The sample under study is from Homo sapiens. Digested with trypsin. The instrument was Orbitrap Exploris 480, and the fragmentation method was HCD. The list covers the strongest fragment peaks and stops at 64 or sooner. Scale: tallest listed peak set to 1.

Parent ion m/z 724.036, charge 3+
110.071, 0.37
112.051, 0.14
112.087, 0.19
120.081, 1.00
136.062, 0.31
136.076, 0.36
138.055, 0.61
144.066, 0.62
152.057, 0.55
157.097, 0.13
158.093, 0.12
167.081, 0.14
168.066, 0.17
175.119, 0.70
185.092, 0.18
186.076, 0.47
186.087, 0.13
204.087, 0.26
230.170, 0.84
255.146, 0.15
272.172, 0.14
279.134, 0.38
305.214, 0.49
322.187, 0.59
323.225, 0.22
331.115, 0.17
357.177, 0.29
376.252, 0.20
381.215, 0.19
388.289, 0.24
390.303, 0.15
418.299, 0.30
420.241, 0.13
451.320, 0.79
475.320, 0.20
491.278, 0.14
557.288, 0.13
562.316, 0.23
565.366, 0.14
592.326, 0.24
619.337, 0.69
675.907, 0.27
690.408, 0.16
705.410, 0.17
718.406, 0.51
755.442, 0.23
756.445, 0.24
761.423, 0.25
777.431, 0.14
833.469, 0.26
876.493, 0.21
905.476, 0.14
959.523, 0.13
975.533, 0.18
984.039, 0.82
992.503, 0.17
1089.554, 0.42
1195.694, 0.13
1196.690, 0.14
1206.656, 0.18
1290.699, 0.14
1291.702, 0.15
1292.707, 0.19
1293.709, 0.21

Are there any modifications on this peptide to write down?
Reportable modification: yes; a TMTpro tag on the N-terminus and deamidation on N1.

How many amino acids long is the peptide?
Residues: 19.

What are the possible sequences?
[TMTpro]-N[Deamidated]AAGVFSEPSESTGAITAR 99%

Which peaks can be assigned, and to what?
112.087 [imm(R-17)], 120.081 [imm(F)], 158.093 [y1-17], 175.119 [y1], 305.214 [intact tag], 420.241 [b1], 491.278 [b2], 562.316 [b3], 619.337 [b4], 690.408 [a5], 718.406 [b5], 905.476 [y9], 992.503 [y10], 1089.554 [y11]

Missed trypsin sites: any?
No, none.

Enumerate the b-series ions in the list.
b1, b2, b3, b4 and b5.